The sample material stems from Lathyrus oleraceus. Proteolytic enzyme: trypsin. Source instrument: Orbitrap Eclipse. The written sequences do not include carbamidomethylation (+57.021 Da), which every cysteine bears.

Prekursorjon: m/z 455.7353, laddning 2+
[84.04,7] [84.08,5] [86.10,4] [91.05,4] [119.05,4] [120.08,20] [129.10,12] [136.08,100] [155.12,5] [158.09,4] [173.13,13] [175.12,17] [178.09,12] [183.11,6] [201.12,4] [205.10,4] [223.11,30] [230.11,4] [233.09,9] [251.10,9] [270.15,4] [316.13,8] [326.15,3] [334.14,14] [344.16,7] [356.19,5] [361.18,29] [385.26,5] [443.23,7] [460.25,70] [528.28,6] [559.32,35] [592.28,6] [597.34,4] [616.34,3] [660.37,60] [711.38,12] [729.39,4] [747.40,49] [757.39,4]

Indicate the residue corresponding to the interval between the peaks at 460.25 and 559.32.
It works out to 99.07, which fits valine (V) (residue mass 99.07).

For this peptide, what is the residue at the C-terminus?
Residue: arginine (R).

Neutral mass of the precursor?
909.456 Da, calculated as (m/z − 1.00728) × 2.

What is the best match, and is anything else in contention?
#1 YSTVVGER	secure, 99%

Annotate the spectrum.
imm. E-H2O 84.04
imm. Y 136.08
y1-NH3 158.09
internal TV-CO 173.13
y1 175.12
internal TV-H2O 183.11
internal TV 201.12
a2 223.11
b2-H2O 233.09
b2 251.10
b3-H2O 334.14
y3-NH3 344.16
y3 361.18
y4-NH3 443.23
y4 460.25
y5 559.32
y6 660.37
y7-H2O 729.39
y7 747.40